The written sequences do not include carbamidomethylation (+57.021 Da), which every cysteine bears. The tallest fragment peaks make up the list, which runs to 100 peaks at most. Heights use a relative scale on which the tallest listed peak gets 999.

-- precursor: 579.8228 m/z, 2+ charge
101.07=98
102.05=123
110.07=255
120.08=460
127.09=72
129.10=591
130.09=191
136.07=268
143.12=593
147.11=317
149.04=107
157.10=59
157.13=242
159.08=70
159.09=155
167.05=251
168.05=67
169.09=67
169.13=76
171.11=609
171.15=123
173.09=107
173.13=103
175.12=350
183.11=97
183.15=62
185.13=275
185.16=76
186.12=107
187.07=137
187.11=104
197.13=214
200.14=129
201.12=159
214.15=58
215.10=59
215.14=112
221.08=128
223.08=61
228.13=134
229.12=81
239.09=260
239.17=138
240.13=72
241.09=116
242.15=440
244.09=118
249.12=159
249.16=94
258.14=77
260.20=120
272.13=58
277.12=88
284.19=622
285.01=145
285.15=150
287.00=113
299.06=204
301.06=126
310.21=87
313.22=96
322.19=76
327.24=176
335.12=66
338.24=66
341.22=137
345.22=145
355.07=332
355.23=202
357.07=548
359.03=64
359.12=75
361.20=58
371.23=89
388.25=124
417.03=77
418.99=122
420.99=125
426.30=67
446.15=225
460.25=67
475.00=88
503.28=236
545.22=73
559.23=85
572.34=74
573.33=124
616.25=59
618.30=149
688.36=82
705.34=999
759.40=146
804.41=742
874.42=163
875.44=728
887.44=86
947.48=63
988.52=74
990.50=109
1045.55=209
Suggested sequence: LGLAVSDDQIK 99%
Modified residues: none
Calculated mass: 1157.6292 Da
Backbone bonds with an ion: 10 of 10
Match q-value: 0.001
Observed mass: 1157.631 Da
Residues the ladder does not order: none
Marked peaks: {"705.34": "y6", "804.41": "y7", "875.44": "y8", "284.19": "b3", "171.11": "b2", "143.12": "a2", "129.10": "y1-H2O", "242.15": "GLA internal", "147.11": "y1", "503.28": "y4", "446.15": "SDDQ internal", "1045.55": "y10", "355.23": "b4", "130.09": "y1-NH3", "327.24": "a4", "618.30": "y5", "341.22": "GLAV internal", "388.25": "y3", "260.20": "y2", "101.07": "immonium Q", "371.23": "y3-NH3", "258.14": "AVS internal", "359.12": "DDQ internal", "988.52": "y9", "240.13": "AVS-H2O internal"}

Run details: Cleavage enzyme: trypsin. What were the spectra measured on? Q Exactive HF-X.